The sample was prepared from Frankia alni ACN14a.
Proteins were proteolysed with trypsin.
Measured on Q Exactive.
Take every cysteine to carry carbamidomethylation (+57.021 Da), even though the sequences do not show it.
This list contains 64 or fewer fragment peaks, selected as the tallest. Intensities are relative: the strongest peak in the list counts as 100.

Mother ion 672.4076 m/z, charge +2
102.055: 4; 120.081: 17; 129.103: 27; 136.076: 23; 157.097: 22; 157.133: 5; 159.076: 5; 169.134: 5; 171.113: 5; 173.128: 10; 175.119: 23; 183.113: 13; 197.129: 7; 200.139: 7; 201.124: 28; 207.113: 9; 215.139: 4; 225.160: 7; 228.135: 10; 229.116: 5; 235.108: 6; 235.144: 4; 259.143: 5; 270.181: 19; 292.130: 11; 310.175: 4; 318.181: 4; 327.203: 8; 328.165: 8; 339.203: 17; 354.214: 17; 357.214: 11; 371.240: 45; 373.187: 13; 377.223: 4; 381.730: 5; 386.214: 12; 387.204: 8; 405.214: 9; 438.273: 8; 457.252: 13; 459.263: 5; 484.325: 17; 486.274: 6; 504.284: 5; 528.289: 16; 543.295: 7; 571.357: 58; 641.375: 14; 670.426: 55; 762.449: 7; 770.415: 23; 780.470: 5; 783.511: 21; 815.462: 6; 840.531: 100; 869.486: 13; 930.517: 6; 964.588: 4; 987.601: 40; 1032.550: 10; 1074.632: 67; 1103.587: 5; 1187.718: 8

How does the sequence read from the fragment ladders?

The precursor at m/z 672.4076, charge 2+, has a neutral mass of 1342.801 Da.

Reading the y ions from the C-terminus, with water plus a proton (19.018) as the start:
y1 175.119: +156.101 = R
y3 371.240: +196.121 = a gap consistent with P + V
y4 484.325: +113.085 = L/I
y5 571.357: +87.032 = S
y6 670.426: +99.069 = V
y7 783.511: +113.085 = L/I
y8 840.531: +57.020 = G
y9 987.601: +147.070 = F
y10 1074.632: +87.031 = S
y11 1187.718: +113.086 = L/I
Taking the last y ion from MH+ leaves 156.09 = a gap consistent with R, or G + V

Starting from a proton (1.007), the b series reads from the N-terminus:
b(n) 157.097: +156.090 = a gap consistent with R, or G + V
b(n) 270.181: +113.084 = L/I
b(n) 357.214: +87.033 = S
b(n) 504.284: +147.070 = F

From these steps alone: [156.090]LSFGLVSL[196.121]R. L stands for leucine or isoleucine, which have the same mass.

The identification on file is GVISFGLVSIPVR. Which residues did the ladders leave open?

The gap of 156.090 is GV, calculated 156.090.
The gap of 196.121 is PV, calculated 196.121.
Total: 1342.797 Da calculated, 1342.801 Da from the precursor.

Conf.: 0.99
Marked peaks: imm. F 120.081 | a2 129.103 | b2 157.097 | int PV-CO 169.134 | int GL 171.113 | int IS-CO 173.128 | y1 175.119 | int IS-H2O 183.113 | int PV 197.129 | int IS 201.124 | int SF-CO 207.113 | int SF 235.108 | b3 270.181 | int SFG 292.130 | int FGL 318.181 | y6-NH3++ 327.203 | b4-H2O 339.203 | y3-NH3 354.214 | b4 357.214 | y3 371.240 | int ISFG 405.214 | y4 484.325 | b5-H2O 486.274 | b5 504.284 | b6-H2O 543.295 | y5 571.357 | y6 670.426 | y7 783.511 | y8 840.531 | y9 987.601 | y10 1074.632 | y11 1187.718